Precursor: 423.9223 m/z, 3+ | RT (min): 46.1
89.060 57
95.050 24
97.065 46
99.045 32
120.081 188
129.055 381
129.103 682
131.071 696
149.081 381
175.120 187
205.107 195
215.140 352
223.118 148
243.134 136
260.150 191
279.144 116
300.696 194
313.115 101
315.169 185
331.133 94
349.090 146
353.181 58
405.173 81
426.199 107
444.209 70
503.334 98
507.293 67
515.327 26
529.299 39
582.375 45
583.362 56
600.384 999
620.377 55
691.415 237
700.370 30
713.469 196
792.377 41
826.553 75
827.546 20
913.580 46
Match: IENSLLPSLKR (confidence 0.99)
Elemental formula: C56H100N16O17
Intensity explained: 40%
Cleavages seen: 7 of 10
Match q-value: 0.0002
Source protein: 60S ribosomal protein L38 (PF3D7_1130100, Q8II62)
Species: Plasmodium falciparum
Observed mass: 1268.745 Da
Order not fixed by the main ion series: I1-E2, S8-K10
Peak annotations: 600.384: y5, 215.140: a2, 713.469: y6, 300.696: y5++, 175.120: y1, 315.169: int NSL, 243.134: b2, 426.199: b4-H2O, 503.334: y4, 826.553: y7, 444.209: b4, 583.362: y5-NH3, 913.580: y8, 582.375: y5-H2O

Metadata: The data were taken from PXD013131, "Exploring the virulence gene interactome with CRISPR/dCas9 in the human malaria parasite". Sample source (organism): Plasmodium falciparum 3D7. Sample conditions: strain: 3D7. Peptides were generated by digestion with trypsin. The spectra come from Q Exactive HF-X, and fragmentation was by HCD.